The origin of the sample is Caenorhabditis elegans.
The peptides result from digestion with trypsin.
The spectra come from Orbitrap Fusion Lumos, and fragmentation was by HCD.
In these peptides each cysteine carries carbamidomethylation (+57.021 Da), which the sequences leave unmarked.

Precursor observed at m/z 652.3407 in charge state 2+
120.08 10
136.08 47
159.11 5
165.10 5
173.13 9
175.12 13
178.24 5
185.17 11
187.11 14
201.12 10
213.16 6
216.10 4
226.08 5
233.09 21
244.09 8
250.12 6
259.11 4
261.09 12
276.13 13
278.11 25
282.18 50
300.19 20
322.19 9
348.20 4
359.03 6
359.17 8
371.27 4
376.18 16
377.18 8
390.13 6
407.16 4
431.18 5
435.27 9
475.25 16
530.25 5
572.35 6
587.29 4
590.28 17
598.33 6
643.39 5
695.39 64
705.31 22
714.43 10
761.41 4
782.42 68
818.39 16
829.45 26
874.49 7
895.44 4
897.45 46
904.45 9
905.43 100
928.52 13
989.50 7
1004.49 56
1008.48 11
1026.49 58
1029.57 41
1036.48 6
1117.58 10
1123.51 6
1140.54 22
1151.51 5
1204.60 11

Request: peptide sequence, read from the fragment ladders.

A neutral mass of 1302.667 Da follows from the precursor at m/z 652.3407 with charge 2+.

Take water plus a proton (19.018) as the start and read the y series from the C-terminus:
y(n) 376.18: +357.16 = an unassigned stretch
y(n) 475.25: +99.07 = V
y(n) 590.28: +115.03 = D
y(n) 705.31: +115.03 = D
y(n) 818.39: +113.08 = L/I
y(n) 905.43: +87.04 = S
y(n) 1004.49: +99.06 = V
y(n) 1117.58: +113.09 = L/I
y(n) 1204.60: +87.02 = S
Delta mass, final y ion to intact peptide (MH+): 99.07 = V

In the b series, reading runs from the N-terminus and begins at a proton (1.007):
b2 187.11: +186.10 = a gap, perhaps S + V
b3 300.19: +113.08 = L/I

Result: VSLVSLDDV[gap 357.16], incomplete where a mass is shown. Each L may be isoleucine.

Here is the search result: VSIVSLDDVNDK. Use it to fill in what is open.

- NDK: calculated 357.165, observed 357.16
Whole peptide: calculated 1302.667 Da, measured 1302.667.

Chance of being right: 0.99
Interpreted peaks: 376.18 = y3 +NDK | 475.25 = y4 +V | 590.28 = y5 +D | 705.31 = y6 +D | 818.39 = y7 +L | 905.43 = y8 +S | 1004.49 = y9 +V | 1117.58 = y10 +I | 1204.60 = y11 +S | 187.11 = b2 +VS | 300.19 = b3 +I | 282.18 = b3-H2O | 1140.54 = b11-NH3 | 159.11 = a2
Probably co-isolated: FQTVDAAGNLIR/2 at m/z 652.85, with 175.12 = y1 | 276.13 = b2 | 377.18 = b3 | 572.35 = y5 | 643.39 = y6 | 714.43 = y7 | 829.45 = y8 | 928.52 = y9 | 1029.57 = y10